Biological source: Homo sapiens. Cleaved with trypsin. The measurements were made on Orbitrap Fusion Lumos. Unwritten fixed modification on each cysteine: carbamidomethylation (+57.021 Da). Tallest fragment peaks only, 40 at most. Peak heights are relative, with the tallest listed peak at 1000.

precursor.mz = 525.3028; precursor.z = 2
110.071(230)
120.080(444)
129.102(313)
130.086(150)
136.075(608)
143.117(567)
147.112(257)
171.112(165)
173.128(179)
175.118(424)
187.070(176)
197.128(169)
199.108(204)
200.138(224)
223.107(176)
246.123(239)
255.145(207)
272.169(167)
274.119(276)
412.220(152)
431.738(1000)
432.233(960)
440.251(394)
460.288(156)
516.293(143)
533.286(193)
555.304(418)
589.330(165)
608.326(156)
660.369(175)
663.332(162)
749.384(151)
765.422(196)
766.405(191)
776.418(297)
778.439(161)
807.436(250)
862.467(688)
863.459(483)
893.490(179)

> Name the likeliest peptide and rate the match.
* GLPARPWPR: 98%

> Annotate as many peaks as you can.
431.738 y7-17^2+, 862.467 y7-17, 143.117 a2, 175.118 y1, 555.304 y4, 440.251 y7^2+, 255.145 y2-17, 765.422 y6-17, 272.169 y2, 171.112 b2, 778.439 b7, 608.326 PARPW internal, 516.293 precursor-18^2+